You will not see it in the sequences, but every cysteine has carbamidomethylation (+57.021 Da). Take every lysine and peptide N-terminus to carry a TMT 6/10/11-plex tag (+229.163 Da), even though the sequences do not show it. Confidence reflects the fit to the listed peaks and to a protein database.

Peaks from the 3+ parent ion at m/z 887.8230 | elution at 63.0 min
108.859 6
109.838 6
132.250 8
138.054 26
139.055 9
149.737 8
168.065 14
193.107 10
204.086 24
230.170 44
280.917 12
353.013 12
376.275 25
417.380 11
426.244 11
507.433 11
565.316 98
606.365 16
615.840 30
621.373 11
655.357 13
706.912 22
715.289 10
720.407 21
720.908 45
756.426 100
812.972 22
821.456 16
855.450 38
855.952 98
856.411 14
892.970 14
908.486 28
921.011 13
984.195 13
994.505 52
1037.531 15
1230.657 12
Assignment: ENKPSDTPLALESTNTEK
Match confidence: firm, 99%
Mods: only the fixed ones; Formula: C106[13C]12H196N25[15N]3O40; Calculated mass: 2660.4477 Da; Mass error: -0.2 ppm; Matched intensity: 52%; Bond coverage: 10 of 17; Source protein: HECT-type E3 ubiquitin transferase (HUWE1, A0ABI7WBH8); Measured neutral mass: 2660.447 Da
Peak annotations: 230.17: whole tag, 376.28: y1, 565.32: b6 2+, 606.37: y3, 615.84: b7 2+, 655.36: b8-H2O 2+, 720.41: y4, 720.91: b9 2+, 756.43: b10 2+, 812.97: b11 2+, 821.46: y5, 908.49: y6, 921.01: b13 2+, 1037.53: y7

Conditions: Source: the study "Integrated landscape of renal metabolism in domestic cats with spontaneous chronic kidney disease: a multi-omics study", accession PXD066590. This sample is of Felis catus origin. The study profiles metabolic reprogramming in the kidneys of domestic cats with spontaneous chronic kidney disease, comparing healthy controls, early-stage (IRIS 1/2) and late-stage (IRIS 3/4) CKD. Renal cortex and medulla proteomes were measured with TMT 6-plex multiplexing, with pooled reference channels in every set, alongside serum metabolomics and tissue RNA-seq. Conditions of this sample: material: kidney cortex. Digestion protease: trypsin. The mass spectrometer used for acquisition was Orbitrap Fusion Lumos.